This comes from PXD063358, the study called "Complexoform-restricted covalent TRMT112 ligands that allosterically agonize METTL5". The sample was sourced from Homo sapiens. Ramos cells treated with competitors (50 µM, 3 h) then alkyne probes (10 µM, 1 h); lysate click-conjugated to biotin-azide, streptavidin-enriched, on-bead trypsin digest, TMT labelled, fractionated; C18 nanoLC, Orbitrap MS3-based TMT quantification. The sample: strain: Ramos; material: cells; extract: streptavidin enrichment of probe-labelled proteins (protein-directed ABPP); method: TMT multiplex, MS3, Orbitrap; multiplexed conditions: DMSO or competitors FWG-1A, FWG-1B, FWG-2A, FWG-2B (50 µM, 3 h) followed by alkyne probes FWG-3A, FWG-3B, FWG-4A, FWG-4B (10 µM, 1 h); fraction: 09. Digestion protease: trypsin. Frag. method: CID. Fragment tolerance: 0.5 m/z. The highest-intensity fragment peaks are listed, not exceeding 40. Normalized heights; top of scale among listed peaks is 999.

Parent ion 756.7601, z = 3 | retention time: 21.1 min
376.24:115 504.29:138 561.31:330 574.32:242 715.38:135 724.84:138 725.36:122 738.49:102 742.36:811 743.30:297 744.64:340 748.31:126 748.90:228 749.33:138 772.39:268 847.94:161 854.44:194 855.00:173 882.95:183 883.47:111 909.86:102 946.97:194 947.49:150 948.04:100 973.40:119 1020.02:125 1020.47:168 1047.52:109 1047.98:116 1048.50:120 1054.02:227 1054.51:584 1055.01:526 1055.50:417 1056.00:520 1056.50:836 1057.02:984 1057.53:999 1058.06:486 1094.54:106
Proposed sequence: [TMTpro]-AGAGPGGPPQK[TMTpro]PAPSSQR - firm
Formula: C86[13C]14H164N26[15N]4O29
Calculated mass: 2267.2632 Da
Precursor error: -2.1 ppm
Bonds covered: 9 of 17
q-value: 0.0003
Source protein: U3 small nucleolar RNA-associated protein 18 homolog (UTP18, Q9Y5J1)
Species: Homo sapiens
Stretches of unproven order: G2-A3, P5-G6, P8-Q10, P12-A13, P14-Q17
Peak assignments: 376.24 b1+ | 504.29 b3+ | 561.31 b4+ | 574.32 y5+ | 715.38 b6+ | 725.36 y7-NH3+ | 742.36 y7+ | 743.30 y7+ isotope | 748.90 y11++ | 772.39 b7+ | 847.94 b13++ | 854.44 y14++ | 882.95 y15++ | 946.97 y17++ | 1047.98 b17++ | 1094.54 b10+